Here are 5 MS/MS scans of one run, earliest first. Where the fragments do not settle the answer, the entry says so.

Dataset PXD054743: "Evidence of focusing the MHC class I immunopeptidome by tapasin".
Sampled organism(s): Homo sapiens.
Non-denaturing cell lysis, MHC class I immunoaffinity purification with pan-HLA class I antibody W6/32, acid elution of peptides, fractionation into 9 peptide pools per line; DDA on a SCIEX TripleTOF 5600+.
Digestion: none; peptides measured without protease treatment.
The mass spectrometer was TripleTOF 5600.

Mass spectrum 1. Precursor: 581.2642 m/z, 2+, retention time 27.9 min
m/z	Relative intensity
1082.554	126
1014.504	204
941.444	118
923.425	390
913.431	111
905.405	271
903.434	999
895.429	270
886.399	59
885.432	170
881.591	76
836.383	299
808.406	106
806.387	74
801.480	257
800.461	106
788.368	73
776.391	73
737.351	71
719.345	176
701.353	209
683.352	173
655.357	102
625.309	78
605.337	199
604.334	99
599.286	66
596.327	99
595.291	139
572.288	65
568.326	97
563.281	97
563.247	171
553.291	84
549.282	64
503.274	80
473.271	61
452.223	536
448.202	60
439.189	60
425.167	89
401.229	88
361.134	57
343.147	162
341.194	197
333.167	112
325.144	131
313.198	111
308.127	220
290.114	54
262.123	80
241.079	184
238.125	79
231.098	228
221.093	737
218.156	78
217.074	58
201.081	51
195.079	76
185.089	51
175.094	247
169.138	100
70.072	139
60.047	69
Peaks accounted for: none made
First choice: no reliable match

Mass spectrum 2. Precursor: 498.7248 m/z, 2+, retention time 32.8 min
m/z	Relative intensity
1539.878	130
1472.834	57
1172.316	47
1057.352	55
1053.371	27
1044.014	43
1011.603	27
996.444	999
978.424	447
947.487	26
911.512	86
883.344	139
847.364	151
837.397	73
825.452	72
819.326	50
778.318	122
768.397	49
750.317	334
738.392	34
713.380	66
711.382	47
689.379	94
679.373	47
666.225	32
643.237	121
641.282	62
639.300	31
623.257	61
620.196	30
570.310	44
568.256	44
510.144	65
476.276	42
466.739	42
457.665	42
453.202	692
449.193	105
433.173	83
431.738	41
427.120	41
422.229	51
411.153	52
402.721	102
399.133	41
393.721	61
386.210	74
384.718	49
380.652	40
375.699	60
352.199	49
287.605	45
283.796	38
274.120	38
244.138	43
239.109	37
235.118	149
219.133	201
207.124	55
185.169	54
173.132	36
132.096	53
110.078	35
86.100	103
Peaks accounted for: none made
First choice: unknown

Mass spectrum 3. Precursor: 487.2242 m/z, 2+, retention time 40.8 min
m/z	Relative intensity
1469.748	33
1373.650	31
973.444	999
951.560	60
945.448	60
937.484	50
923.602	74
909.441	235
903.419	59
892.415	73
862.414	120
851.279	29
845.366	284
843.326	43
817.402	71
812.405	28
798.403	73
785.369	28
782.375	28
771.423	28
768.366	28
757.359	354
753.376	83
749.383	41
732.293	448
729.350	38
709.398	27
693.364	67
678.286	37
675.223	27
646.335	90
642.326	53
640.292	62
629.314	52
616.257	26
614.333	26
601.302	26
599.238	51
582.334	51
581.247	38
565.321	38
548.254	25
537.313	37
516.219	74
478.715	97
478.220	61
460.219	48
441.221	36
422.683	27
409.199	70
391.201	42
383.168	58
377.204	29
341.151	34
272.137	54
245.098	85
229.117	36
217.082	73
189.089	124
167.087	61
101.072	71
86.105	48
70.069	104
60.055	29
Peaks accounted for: none made
First choice: unidentified

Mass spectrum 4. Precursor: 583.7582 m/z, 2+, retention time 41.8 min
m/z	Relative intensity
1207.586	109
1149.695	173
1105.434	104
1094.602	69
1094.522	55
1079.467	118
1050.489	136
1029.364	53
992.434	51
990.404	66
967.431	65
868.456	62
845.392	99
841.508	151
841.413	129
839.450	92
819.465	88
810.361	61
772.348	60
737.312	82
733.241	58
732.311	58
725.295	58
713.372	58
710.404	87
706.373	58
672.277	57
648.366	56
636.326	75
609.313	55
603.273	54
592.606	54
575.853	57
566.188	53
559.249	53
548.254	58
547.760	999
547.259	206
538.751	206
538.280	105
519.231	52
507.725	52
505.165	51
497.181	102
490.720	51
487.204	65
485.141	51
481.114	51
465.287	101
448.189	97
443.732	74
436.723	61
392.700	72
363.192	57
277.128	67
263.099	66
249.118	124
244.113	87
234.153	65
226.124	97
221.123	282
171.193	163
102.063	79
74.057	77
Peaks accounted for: none made
First choice: unidentified

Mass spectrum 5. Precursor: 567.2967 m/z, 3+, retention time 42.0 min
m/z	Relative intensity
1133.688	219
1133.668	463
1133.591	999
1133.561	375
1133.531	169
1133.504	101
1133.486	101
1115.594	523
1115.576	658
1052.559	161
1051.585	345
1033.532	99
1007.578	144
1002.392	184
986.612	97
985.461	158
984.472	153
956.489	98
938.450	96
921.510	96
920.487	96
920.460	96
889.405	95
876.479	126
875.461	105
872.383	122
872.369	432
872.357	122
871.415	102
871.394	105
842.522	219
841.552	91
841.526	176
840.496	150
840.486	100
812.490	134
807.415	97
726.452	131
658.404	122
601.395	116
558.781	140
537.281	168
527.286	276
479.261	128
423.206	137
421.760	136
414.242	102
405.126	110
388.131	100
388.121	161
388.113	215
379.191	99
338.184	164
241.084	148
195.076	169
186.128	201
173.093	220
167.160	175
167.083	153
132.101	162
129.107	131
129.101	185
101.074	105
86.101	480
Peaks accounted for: none made
First choice: unassigned